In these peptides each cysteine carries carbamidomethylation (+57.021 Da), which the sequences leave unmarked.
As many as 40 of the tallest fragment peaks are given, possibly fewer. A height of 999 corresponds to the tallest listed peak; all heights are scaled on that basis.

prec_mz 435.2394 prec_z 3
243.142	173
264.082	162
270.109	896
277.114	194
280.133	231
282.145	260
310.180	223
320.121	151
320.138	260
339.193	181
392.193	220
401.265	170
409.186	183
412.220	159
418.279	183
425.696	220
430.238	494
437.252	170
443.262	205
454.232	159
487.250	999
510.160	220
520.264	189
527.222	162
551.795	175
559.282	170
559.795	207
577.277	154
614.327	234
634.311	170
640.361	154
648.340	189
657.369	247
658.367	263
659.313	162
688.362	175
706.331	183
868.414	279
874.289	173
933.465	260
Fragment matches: 243.142: b3 | 270.109: internal-GPD | 412.220: y4-H2O | 430.238: y4 | 487.250: y5 | 559.795: y11++ | 657.369: y7 | 933.465: y9
Suggested sequence: GKGKFEGLGPDAK
Chance of being right: 0.99
Molecular formula: C58H94N16O18 | Calculated mass: 1302.6932 Da | Matched intensity: 36% | Bond coverage: 6 of 12 | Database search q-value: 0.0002 | Protein match: Succinate--CoA ligase [ADP-forming] subunit beta (sucC, B8GYZ1)

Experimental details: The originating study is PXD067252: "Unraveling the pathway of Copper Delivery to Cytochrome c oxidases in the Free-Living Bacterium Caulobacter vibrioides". Sample from Caulobacter vibrioides NA1000. Sample conditions: strain: NA1000; material: whole cells. Enzyme used for proteolysis: trypsin. Note that the instrument was timsTOF Pro.